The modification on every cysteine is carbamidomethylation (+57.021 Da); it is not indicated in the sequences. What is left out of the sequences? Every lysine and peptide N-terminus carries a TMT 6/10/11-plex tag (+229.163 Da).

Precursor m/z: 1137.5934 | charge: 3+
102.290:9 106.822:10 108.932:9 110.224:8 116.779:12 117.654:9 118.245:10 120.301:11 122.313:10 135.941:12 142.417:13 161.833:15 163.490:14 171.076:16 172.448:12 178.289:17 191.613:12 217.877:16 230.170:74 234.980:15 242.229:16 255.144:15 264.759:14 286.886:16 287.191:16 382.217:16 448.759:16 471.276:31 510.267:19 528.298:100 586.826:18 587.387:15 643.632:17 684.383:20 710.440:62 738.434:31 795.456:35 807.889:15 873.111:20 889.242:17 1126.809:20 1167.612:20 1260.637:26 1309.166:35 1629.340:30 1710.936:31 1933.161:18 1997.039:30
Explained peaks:
mz,ion
230.170,cleaved tag
255.144,y2-NH3
287.191,b1
382.217,y4-H2O
471.276,b3
528.298,b4
710.440,a6
738.434,b6
795.456,b7
1167.612,y13
1710.936,y16
Top candidate: GP(+15.99)AGPIGPP(+15.99)GPAGQP(+15.99)GDKGEGGSP(+15.99)GLP(+15.99)GIAGPR
Certainty: unlikely, 30%
Alternative assignments: none in contention

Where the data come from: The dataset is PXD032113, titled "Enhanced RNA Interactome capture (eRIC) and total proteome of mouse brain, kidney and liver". Biological source: Mus musculus. Conditions of this sample: strain: C57BL/6J; genotype: wild type. For digestion, trypsin was used. Tandem mass spectra were obtained on Orbitrap Fusion Lumos.